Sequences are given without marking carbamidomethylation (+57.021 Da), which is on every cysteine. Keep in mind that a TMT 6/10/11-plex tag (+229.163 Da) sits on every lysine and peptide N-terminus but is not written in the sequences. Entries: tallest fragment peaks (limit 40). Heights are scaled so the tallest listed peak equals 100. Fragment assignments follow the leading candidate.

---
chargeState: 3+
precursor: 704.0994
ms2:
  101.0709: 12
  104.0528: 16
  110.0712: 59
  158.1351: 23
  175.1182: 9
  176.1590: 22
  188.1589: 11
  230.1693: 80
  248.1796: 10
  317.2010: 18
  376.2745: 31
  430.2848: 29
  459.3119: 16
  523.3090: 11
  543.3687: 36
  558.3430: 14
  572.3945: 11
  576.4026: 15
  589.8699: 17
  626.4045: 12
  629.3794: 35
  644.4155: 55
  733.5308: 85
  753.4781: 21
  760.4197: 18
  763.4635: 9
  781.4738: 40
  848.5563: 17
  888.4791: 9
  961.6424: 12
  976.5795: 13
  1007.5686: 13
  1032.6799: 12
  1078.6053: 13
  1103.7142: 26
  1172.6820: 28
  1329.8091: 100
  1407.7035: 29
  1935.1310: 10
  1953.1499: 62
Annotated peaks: 376.2745 -> y1 | 733.5308 -> y2 | 848.5563 -> y3 | 961.6424 -> y4 | 1032.6799 -> y5 | 1103.7142 -> y6 | 1329.8091 -> y8 | 523.3090 -> y10³⁺ | 317.2010 -> b1 | 430.2848 -> b2 | 543.3687 -> b3 | 644.4155 -> b4 | 781.4738 -> b5 | 1007.5686 -> b7 | 1078.6053 -> b8 | 626.4045 -> b4-H2O | 763.4635 -> b5-H2O | 753.4781 -> a5 | 110.0712 -> imm. H | 230.1693 -> tag ion
Proposed peptide: SLLTHPEAAIDKK
Chance of being right: 0.99
Formula: C87[13C]12H167N20[15N]3O26
Calculated monoisotopic mass: 2109.2766 Da
Explained intensity: 64%
From protein: NADH dehydrogenase [ubiquinone] 1 alpha subcomplex subunit 4 (NEMVEDRAFT_v1g197216, A7RHJ0)
Protein positions: 33-45
Species: Nematostella vectensis
Order not fixed by the main ion series: P6-E7

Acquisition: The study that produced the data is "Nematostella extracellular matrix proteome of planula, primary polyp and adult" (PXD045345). Species sampled: Nematostella vectensis. The sample: material: decellularized mesoglea (extracellular matrix). Protease: trypsin. The experiment used Q Exactive as its mass spectrometer.